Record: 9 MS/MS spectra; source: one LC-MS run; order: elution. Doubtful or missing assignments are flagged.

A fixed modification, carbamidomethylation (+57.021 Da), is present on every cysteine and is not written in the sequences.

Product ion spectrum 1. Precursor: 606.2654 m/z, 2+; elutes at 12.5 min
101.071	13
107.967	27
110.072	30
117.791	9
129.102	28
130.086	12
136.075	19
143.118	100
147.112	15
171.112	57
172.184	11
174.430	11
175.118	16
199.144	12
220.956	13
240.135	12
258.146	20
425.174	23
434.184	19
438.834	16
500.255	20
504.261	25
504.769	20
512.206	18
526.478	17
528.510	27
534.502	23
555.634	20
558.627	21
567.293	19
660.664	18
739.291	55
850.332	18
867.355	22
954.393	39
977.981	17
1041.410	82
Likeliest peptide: GLSSQCSN[Deamidated]TEK (highly likely)
Calculated monoisotopic mass: 1210.5136 Da | Bond coverage: 5 of 10 | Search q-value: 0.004 | Source protein: Semenogelin-2 (SEMG2, Q02383) | Precursor neutral mass: 1210.516 Da
Assigned peaks:
147.112	y1
739.291	y6
867.355	y7
434.184	y7²⁺
954.393	y8
1041.410	y9
171.112	b2
258.146	b3
129.102	y1-H2O
130.086	y1-NH3
850.332	y7-NH3
425.174	y7-H2O²⁺
512.206	y9-H2O²⁺
240.135	b3-H2O
143.118	a2
101.071	imm. Q

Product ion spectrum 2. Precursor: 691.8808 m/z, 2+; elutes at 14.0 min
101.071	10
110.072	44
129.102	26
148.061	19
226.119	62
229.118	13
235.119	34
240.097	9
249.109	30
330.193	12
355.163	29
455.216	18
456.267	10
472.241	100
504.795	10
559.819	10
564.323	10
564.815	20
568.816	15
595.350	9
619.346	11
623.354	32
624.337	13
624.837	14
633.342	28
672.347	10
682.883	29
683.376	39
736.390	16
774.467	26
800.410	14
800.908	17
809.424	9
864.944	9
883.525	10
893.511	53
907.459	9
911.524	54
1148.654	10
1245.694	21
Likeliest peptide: HPIKHQGLPQEV (almost certain)
Calculated monoisotopic mass: 1381.7466 Da | Bond coverage: 7 of 11 | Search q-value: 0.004 | Source protein: Alpha-S1-casein (CSN1S1, P02662) | Precursor neutral mass: 1381.747 Da
Assigned peaks:
472.241	y4
907.459	y8
1148.654	y10
1245.694	y11
623.354	y11²⁺
235.119	b2
911.524	b8
456.267	b8²⁺
504.795	b9²⁺
568.816	b10²⁺
633.342	b11²⁺
229.118	y2-H2O
455.216	y4-NH3
624.337	y6-H2O
330.193	b3-H2O
595.350	b5-H2O
893.511	b8-H2O
559.819	b10-H2O²⁺
624.837	b11-NH3²⁺
883.525	a8
682.883	precursor-H2O²⁺
683.376	precursor-NH3²⁺
226.119	int. PQ
355.163	int. PQE
101.071	imm. Q
110.072	imm. H

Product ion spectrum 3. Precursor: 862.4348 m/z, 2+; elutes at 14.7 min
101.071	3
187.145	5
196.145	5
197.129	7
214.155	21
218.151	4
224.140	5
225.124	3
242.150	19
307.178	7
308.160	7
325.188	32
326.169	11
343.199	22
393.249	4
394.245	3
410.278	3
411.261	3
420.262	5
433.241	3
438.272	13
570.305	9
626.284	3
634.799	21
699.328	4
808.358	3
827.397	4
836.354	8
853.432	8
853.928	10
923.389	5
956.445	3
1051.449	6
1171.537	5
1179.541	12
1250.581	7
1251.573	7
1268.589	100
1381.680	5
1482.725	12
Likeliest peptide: QITIPSQEQEHSQKA (almost certain)
Calculated monoisotopic mass: 1722.8537 Da | Bond coverage: 9 of 14 | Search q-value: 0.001 | Source protein: Semenogelin-1 (SEMG1, P04279) | Precursor neutral mass: 1722.855 Da
Assigned peaks:
218.151	y2
433.241	y4
570.305	y5
827.397	y7
956.445	y8
1171.537	y10
1268.589	y11
634.799	y11²⁺
1381.680	y12
1482.725	y13
242.150	b2
343.199	b3
1250.581	y11-H2O
1251.573	y11-NH3
626.284	y11-NH3²⁺
224.140	b2-H2O
225.124	b2-NH3
325.188	b3-H2O
326.169	b3-NH3
438.272	b4-H2O
101.071	a1
214.155	a2
853.432	precursor-H2O²⁺
853.928	precursor-NH3²⁺

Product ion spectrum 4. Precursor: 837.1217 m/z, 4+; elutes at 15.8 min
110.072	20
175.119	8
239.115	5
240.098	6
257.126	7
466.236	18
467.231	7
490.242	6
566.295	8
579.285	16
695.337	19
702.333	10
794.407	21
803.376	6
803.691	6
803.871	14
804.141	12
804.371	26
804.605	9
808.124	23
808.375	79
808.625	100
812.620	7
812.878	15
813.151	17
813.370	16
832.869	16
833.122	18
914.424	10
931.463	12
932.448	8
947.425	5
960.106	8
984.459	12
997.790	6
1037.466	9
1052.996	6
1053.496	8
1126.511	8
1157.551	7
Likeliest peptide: QQLHGQEQGHHGQEEQGLS[Phospho]PEHVEVYER (more likely than not)
Precursor neutral mass: 3344.458 Da
Assigned peaks:
175.119	y1
467.231	y3
566.295	y4
695.337	y5
794.407	y6
931.463	y7
466.236	y7²⁺
1157.551	y9
579.285	y9²⁺
257.126	b2
984.459	y17-H3PO4²⁺
1052.996	y18-H3PO4²⁺
239.115	b2-H2O
240.098	b2-NH3
490.242	b4-NH3
803.376	b7-H2O
804.371	b7-NH3
1126.511	b10-NH3
832.869	precursor-NH3⁴⁺
110.072	imm. H
833.122	precursor-NH3⁴⁺ iso1
1053.496	y18-H3PO4²⁺ iso1

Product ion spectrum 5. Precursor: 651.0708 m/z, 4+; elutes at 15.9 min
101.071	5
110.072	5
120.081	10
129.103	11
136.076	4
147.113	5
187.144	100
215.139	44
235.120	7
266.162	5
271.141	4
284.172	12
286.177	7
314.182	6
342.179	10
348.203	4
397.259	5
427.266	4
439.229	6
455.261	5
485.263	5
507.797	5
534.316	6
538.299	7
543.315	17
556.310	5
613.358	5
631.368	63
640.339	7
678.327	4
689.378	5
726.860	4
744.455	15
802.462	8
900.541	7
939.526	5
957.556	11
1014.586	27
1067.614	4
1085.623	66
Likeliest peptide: GRLPSEFSQFPHGQKGQ[Deamidated]HYSGQK (less likely); GRLPSEFSQFPHGQ[Deamidated]KGQHYSGQK (less likely); GRLPSEFSQFPHGQKGQHYSGQ[Deamidated]K (less likely)
Positional isomers that this scan does not fully resolve.
Precursor neutral mass: 2600.254 Da
Assigned peaks for the leading candidate:
147.113	y1
678.327	y12²⁺
726.860	y13²⁺
640.339	b6
129.103	y1-H2O
314.182	y3-H2O
101.071	imm. Q
110.072	imm. H
120.081	imm. F
136.076	imm. Y

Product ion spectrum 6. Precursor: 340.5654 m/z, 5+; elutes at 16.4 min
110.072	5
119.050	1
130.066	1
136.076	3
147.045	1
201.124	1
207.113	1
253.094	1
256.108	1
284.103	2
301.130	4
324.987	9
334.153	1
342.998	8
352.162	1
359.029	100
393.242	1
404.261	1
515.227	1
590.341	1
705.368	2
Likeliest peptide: YHVDINDHDWTRK (highly likely)
Calculated monoisotopic mass: 1697.7910 Da | Bond coverage: 5 of 12 | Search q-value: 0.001 | Source protein: Semenogelin-2 (SEMG2, Q02383) | Precursor neutral mass: 1697.791 Da
Assigned peaks:
404.261	y3
590.341	y4
705.368	y5
301.130	b2
515.227	b4
110.072	imm. H
136.076	imm. Y

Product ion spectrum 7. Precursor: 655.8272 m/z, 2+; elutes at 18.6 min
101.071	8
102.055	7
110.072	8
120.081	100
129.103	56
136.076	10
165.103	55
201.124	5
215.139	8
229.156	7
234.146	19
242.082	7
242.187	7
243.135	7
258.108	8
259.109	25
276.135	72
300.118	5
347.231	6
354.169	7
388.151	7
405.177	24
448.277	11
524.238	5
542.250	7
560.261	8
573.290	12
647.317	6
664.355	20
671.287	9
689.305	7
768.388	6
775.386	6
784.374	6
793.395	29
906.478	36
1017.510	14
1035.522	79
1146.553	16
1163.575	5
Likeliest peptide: FQELESETLKS (almost certain)
Calculated monoisotopic mass: 1309.6402 Da | Bond coverage: 8 of 10 | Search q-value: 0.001 | Source protein: Prostatic acid phosphatase (ACP3, P15309) | Precursor neutral mass: 1309.640 Da
Assigned peaks:
234.146	y2
347.231	y3
448.277	y4
664.355	y6
793.395	y7
906.478	y8
1035.522	y9
1163.575	y10
276.135	b2
405.177	b3
775.386	y7-H2O
1017.510	y9-H2O
1146.553	y10-NH3
573.290	y10-H2O²⁺
259.109	b2-NH3
388.151	b3-NH3
647.317	precursor-NH3²⁺
215.139	int. TL
242.187	int. LK
243.135	int. EL
258.108	int. QE
101.071	imm. Q
102.055	imm. E
120.081	imm. F

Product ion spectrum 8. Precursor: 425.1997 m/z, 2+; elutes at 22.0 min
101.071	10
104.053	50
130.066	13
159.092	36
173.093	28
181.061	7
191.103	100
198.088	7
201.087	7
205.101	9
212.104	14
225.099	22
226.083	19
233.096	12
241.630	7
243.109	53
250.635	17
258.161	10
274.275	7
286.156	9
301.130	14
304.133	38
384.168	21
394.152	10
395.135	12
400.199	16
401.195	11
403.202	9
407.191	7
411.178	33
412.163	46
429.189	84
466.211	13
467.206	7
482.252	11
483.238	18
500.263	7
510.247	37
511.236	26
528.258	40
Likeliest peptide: QNWVMTA (highly likely)
Calculated monoisotopic mass: 848.3851 Da | Bond coverage: 4 of 6 | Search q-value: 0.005 | Source protein: Chymotrypsin-like elastase family member 1 (CELA1, Q9UNI1) | Precursor neutral mass: 848.385 Da
Assigned peaks:
191.103	y2
243.109	b2
429.189	b3
528.258	b4
173.093	y2-H2O
304.133	y3-H2O
403.202	y4-H2O
225.099	b2-H2O
226.083	b2-NH3
411.178	b3-H2O
412.163	b3-NH3
510.247	b4-H2O
511.236	b4-NH3
101.071	a1
401.195	a3
500.263	a4
205.101	int. MT-CO
233.096	int. MT
258.161	int. WV-CO
286.156	int. WV
301.130	int. NW
400.199	int. NWV
104.053	imm. M
159.092	imm. W

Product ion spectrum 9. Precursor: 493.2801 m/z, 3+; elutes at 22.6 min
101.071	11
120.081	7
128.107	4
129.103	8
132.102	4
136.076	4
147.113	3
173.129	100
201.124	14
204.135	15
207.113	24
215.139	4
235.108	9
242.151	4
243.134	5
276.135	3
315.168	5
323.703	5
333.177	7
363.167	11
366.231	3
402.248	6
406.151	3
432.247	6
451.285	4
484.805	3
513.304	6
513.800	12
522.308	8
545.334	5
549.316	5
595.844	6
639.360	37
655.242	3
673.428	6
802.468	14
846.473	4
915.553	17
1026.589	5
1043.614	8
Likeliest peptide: SISFQIEKLVEGK (almost certain)
Calculated monoisotopic mass: 1476.8188 Da | Bond coverage: 11 of 12 | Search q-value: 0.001 | Source protein: Semenogelin-2 (SEMG2, Q02383) | Precursor neutral mass: 1476.818 Da
Assigned peaks:
147.113	y1
204.135	y2
333.177	y3
432.247	y4
545.334	y5
673.428	y6
802.468	y7
915.553	y8
1043.614	y9
522.308	y9²⁺
595.844	y10²⁺
639.360	y11²⁺
201.124	b2
129.103	y1-H2O
315.168	y3-H2O
1026.589	y9-NH3
513.304	y9-H2O²⁺
513.800	y9-NH3²⁺
173.129	a2
207.113	int. SF-CO
215.139	int. IE-CO
235.108	int. SF
242.151	int. QI
243.134	int. IE
276.135	int. FQ
363.167	int. SFQ
101.071	imm. Q
120.081	imm. F

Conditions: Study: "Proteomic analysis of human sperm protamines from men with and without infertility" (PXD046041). Biological source: Homo sapiens. The sample was digested using trypsin. Which instrument? Orbitrap Fusion Lumos.